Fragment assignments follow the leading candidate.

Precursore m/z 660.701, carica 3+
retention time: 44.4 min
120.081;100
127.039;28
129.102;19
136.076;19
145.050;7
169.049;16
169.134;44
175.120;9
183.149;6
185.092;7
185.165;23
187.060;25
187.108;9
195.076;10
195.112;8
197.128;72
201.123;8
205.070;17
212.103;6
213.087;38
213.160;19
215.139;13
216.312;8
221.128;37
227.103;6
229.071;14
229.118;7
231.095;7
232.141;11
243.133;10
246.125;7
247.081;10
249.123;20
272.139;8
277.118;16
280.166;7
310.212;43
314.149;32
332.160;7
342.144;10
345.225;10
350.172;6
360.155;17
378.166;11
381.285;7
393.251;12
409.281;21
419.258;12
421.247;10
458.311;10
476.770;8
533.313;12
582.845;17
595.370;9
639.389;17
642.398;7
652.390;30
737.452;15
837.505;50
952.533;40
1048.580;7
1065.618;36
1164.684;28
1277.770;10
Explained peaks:
imm(F): 120.081
PV-CO internal: 169.134
y1: 175.120
VI-CO internal: 185.165
PV internal: 197.128
ID-CO internal: 201.123
b2-H2O: 213.087
VI internal: 213.160
TF-CO internal: 221.128
EP internal: 227.103
ID internal: 229.118
b2: 231.095
y2: 232.141
TF internal: 249.123
FE internal: 277.118
PVI internal: 310.212
y3: 345.225
a3: 350.172
b3-H2O: 360.155
b3: 378.166
PVIV internal: 409.281
y8 2+: 419.258
y4: 458.311
y9 2+: 476.770
y10 2+: 533.313
y11 2+: 582.845
y5: 595.370
y12 2+: 639.389
y6: 652.390
y14 2+: 737.452
y8: 837.505
y9: 952.533
y10: 1065.618
y11: 1164.684
y12: 1277.770
Suggested sequence: [Acetyl]-STFEPVIVIDGKGHLLGR (confidence 99%)
Mods: acetylation on the N-terminus | Formula: C90H146N24O26 | Explained intensity: 70% | Cleavages seen: 14 of 17 | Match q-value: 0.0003 | Protein: 60S ribosomal protein (AA0117_g7204, A0A177DWA3) | Protein positions: 2-19 | Neutral mass: 1979.081 Da | Residues the ladder does not order: S1-T2, P5-V6, G11-K12

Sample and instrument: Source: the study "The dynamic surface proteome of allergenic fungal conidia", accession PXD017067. Sample conditions: organism: Alternaria alternata; material: resting conidia. The protein sample was treated with trypsin for digestion. Spectrometer: Q Exactive.